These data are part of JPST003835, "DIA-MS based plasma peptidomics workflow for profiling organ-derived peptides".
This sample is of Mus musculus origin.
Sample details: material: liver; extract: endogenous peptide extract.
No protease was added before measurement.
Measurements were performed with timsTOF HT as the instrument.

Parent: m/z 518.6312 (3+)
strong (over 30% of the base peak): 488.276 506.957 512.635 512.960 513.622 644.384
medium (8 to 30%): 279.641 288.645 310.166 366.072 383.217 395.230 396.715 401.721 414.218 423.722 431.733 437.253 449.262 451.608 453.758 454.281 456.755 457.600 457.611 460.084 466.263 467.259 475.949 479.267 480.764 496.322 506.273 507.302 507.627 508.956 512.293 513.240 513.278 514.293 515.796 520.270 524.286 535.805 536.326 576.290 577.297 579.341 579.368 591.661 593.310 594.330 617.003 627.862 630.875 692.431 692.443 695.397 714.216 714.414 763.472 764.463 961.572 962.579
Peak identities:
- y3 +KTF, 395.230
- y4 +A, 466.263
- y5 +I, 579.341
- y6 +I, 692.431
- y7 +A, 763.472
- y9 +PT, 961.572
- b5, 593.310
- b8++ +PTA, 431.733
- b9++ +I, 488.276
- b12++ +IAK, 644.384
- b5-NH3, 576.290
- b5-NH3++, 288.645
- b9-H2O++, 479.267
- b10-H2O++, 535.805
- prec-H2O+++, 512.635
- prec-NH3+++, 512.960
- y9 M+1, 962.579
Peptide candidates:
- QAKHQPTAIIAKTF	99%
Mods: none
Calculated monoisotopic mass: 1552.8726 Da
Source protein: Transketolase (Tkt, P40142)